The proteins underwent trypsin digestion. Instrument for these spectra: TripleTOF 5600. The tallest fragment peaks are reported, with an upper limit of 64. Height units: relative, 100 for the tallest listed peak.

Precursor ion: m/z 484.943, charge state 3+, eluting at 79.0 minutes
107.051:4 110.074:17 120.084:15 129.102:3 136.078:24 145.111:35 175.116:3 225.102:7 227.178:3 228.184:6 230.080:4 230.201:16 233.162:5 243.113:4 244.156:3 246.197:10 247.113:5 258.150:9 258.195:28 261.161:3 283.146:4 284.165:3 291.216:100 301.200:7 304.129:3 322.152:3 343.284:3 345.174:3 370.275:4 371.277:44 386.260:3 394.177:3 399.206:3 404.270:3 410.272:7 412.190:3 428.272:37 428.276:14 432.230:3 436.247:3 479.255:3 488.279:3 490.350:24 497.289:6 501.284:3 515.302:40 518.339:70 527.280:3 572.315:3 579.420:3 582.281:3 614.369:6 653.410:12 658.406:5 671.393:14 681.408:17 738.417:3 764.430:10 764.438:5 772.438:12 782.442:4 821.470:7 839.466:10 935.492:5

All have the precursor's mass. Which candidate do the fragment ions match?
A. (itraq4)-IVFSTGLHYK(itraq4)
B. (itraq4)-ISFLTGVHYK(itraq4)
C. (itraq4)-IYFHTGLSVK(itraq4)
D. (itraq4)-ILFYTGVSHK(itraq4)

Candidate D: (itraq4)-ILFYTGVSHK(itraq4). The b and y ion matches total 2 for A, 2 for B, 3 for C and 13 for D.

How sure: 99%
Matched peaks: F immonium 120.084; Y immonium 136.078; a1 230.201; y3(2+) 258.150; b1 258.195; y1 291.216; a2 343.284; internal-TGVS 345.174; b2 371.277; y2 428.272; a3 490.350; y3-18 497.289; y3 515.302; b3 518.339; y4 614.369; a4 653.410; y5 671.393; b4 681.408; b5-18 764.438; y6 772.438; b5 782.442; b6-18 821.470; b6 839.466; y7 935.492